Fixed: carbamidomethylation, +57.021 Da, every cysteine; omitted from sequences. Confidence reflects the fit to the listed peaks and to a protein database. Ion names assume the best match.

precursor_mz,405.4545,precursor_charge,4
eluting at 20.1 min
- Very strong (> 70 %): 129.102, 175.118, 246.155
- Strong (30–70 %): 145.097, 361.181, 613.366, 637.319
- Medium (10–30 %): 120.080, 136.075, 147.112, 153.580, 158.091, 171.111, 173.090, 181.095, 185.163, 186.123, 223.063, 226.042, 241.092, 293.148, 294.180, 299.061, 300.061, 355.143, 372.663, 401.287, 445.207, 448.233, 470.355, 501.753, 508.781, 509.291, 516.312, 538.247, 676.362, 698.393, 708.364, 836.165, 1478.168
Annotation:
  175.118 y1 +R
  246.155 y2 +A
  361.181 y3 +D
  181.095 y3++
  158.091 y1-NH3
Shortlist: {"TGKGDSLKLDDGADAR": "60%"}

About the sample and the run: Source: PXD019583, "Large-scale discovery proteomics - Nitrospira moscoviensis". The sample was taken from Nitrospira moscoviensis. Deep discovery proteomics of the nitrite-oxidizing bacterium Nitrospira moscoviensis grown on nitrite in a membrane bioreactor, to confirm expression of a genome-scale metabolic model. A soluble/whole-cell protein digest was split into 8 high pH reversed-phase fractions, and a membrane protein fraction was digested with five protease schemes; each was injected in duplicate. Experimental condition: run type: fraction series; strain: M-1; genome: NZ_CP011801.1; material: cells; medium: NOB mineral salts medium with nitrite; setting: membrane bioreactor, steady state; extract: soluble protein fraction, high pH reversed-phase fractionated; fraction: high pH fraction 8. The digestion used trypsin. MS instrument: Q Exactive.